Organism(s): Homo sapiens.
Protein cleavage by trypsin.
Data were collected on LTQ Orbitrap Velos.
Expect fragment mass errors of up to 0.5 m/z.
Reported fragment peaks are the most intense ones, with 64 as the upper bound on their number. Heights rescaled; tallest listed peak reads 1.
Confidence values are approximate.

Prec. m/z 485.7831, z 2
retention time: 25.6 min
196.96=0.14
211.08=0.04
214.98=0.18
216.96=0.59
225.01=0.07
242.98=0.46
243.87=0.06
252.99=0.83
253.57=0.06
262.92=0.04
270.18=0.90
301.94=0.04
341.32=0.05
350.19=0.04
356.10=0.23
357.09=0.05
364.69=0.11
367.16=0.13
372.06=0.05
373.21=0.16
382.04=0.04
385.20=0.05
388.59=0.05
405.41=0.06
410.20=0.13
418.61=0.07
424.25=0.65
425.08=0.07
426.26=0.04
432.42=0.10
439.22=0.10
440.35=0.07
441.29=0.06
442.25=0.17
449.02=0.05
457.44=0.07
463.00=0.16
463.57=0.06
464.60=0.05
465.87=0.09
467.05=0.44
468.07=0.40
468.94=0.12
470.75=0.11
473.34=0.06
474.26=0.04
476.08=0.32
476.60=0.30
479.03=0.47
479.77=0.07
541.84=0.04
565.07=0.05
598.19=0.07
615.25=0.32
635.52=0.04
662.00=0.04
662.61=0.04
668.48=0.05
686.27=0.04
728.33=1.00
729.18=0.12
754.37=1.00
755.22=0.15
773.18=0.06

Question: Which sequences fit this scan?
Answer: LELELRPT - 0.95

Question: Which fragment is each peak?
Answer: 216.96 (y2 +PT), 373.21 (y3 +R), 615.25 (y5 +EL), 728.33 (y6 +L), 364.69 (y6 2+), 242.98 (b2 +LE), 356.10 (b3 +L), 754.37 (b6 +ELR), 225.01 (b2-H2O), 214.98 (a2), 476.60 (prec-H2O 2+), 357.09 (b3 M+1), 729.18 (y6 M+1), 755.22 (b6 M+1)

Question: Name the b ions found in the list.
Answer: b2, b3 and b6.

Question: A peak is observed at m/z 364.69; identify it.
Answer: Assignment for m/z 364.69: y6 2+, i.e. the last 6 residues (LELRPT), charge 2+.

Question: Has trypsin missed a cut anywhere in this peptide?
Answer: The peptide contains none.

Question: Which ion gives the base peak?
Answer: That's b6 at m/z 754.37, in other words the first 6 residues (LELELR), charge 1+.